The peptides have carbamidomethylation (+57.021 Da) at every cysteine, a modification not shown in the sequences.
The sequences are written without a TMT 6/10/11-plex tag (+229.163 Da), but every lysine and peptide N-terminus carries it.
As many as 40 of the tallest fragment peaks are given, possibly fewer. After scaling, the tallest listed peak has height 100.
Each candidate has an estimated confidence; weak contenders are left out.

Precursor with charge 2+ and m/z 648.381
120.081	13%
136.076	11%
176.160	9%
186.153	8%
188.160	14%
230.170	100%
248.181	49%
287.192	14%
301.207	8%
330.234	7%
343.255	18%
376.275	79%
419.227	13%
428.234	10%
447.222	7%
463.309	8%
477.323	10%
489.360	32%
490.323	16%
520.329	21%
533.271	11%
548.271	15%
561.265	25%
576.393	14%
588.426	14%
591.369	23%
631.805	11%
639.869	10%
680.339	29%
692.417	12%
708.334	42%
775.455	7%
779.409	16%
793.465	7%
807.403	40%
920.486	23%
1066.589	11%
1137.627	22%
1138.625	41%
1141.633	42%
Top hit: GCNFVLK
P(correct): 99%
Monoisotopic mass: 1294.7473 Da | Matched intensity: 54% | Backbone bonds with an ion: 6 of 6 | From protein: 4'-phosphopantetheine phosphatase (PANK4, Q9NVE7) | Residues: 154-160 | Taxon: Homo sapiens | Stretches of unproven order: none
Identified fragments: 120.081: imm F, 230.170: cleaved tag, 287.192: b(1), 376.275: y(1), 419.227: a(2), 447.222: b(2), 489.360: y(2), 533.271: a(3), 561.265: b(3), 588.426: y(3), 639.869: prec-NH3^2+, 680.339: a(4), 708.334: b(4), 779.409: a(5), 807.403: b(5), 920.486: b(6)

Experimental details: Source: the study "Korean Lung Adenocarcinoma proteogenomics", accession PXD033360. Species sampled: Homo sapiens. Conditions of this sample: material: lung tissue; clinical group: never-smoker lung adenocarcinoma without EGFR or ALK alteration; extract: tryptic peptides, high-pH reversed-phase fraction, global proteome; fraction: 18. The digesting enzyme was trypsin. Instrument used: Q Exactive. Fragmentation used: HCD.